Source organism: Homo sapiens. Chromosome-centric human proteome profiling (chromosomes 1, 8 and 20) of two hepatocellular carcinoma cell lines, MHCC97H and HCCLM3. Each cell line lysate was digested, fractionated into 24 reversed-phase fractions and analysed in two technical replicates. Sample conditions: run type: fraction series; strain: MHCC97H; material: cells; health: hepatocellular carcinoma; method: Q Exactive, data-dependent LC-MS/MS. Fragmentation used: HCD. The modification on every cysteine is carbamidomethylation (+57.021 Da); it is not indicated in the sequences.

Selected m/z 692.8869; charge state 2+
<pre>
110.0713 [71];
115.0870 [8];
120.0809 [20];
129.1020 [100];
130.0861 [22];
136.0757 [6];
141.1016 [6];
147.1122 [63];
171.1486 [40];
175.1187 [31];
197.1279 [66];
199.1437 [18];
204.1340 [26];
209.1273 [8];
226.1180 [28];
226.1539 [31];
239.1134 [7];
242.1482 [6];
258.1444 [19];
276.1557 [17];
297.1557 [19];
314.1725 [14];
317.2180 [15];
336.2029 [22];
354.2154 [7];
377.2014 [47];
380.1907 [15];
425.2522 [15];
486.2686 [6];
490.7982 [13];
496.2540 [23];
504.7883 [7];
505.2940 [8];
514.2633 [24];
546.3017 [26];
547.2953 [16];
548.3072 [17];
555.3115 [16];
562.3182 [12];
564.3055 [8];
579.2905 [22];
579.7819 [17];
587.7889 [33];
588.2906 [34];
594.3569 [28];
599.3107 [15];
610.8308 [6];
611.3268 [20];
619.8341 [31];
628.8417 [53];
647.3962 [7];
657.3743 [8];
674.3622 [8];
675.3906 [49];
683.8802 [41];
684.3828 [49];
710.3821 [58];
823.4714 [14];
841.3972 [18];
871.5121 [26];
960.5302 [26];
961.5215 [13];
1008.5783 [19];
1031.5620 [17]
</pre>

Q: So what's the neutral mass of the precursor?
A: 1383.759 Da, which is the difference m/z − 1.00728 multiplied by 2.

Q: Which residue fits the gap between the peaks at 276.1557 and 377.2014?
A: Measured gap 101.0457 versus residue mass 101.0477: a match to threonine (T).

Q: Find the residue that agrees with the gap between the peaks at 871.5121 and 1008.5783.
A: The gap is 137.0662, which matches histidine (H), residue mass 137.0589.

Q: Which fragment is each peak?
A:
- y1, 147.1122
- y2, 276.1557
- y3, 377.2014
- y4, 514.2633
- y6, 710.3821
- y7, 823.4714
- y8, 960.5302
- y9, 1031.5620
- y11^2+, 628.8417
- b2, 226.1539
- b3, 354.2154
- b4, 425.2522
- b5, 562.3182
- b6, 675.3906
- b8, 871.5121
- b9, 1008.5783
- b9^2+, 504.7883
- b10^2+, 555.3115
- b11^2+, 619.8341
- y1-18, 129.1020
- y1-17, 130.0861
- y2-18, 258.1444
- y4-18, 496.2540
- b2-17, 209.1273
- b3-18, 336.2029
- b6-18, 657.3743
- b10-18^2+, 546.3017
- b11-18^2+, 610.8308
- b11-17^2+, 611.3268
- a6, 647.3962
- parent-18^2+, 683.8802
- parent-17^2+, 684.3828
- internal PV, 197.1279
- internal PQ, 226.1180
- internal HT, 239.1134
- internal PQA, 297.1557
- internal PQAHL, 547.2953
- Imm-H, 110.0713
- b9^2+ M+1, 505.2940

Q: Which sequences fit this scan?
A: KPQAHLPVHTEK
Match confidence: 99%

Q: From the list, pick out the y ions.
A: y1, y2, y3, y4, y6, y7, y8, y9 and y11.